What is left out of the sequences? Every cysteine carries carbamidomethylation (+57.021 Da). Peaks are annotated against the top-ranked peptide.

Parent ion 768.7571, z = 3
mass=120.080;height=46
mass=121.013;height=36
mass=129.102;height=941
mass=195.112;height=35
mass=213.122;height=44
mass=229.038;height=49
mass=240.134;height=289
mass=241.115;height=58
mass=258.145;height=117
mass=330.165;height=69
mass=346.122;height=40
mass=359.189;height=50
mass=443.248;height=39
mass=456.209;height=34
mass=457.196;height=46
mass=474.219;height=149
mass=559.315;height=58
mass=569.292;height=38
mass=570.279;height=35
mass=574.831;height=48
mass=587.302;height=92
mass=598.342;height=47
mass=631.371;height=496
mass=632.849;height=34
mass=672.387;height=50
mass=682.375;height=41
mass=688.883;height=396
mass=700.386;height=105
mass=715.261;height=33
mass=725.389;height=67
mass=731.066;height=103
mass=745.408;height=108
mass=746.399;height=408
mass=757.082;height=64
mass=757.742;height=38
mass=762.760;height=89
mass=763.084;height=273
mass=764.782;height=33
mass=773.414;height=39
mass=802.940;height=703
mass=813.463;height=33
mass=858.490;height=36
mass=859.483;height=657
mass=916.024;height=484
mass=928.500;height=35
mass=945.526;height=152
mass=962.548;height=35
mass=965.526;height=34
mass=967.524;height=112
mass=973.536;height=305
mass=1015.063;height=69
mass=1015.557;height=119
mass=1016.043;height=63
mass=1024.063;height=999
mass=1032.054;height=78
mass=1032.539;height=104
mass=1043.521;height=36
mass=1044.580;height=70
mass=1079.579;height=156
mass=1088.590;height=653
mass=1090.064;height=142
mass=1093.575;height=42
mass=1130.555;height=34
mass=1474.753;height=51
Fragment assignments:
120.080,F immonium
240.134,b2-H2O
241.115,b2-NH3
258.145,b2
330.165,int TDL
346.122,int ETD
359.189,b3
443.248,int TDLL
456.209,b4-H2O
457.196,b4-NH3
474.219,b4
569.292,b5-H2O
570.279,b5-NH3
587.302,b5
598.342,y5-NH3
631.371,y11 2+
672.387,a6
682.375,b6-H2O
688.883,y12 2+
700.386,b6
745.408,y6-NH3
746.399,y13 2+
762.760,prec-H2O 3+
763.084,prec-NH3 3+
802.940,y14 2+
813.463,b7
858.490,y7-NH3
859.483,y15 2+
916.024,y16 2+
928.500,b8
945.526,y8-NH3
962.548,y8
973.536,y17 2+
1015.063,y18-H2O 2+
1015.557,y18-NH3 2+
1024.063,y18 2+
1043.521,b9
1079.579,y19-H2O 2+
1088.590,y19 2+
1130.555,b10
1474.753,y13-NH3
ID: KETDLLLDDSLVSIFGNRRL 99%
Modified residues: none | Elemental formula: C101H170N28O33 | Intensity explained: 77% | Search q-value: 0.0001 | Protein's organism: Homo sapiens | Order taken from the database: L11-V12, S13-L20

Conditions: The sample was prepared from Homo sapiens. Experimental condition: material: frontal cortex; clinical group: Alzheimer's disease. enzyme=Lys-N. For these measurements the instrument was Orbitrap Eclipse and fragmentation was done by HCD.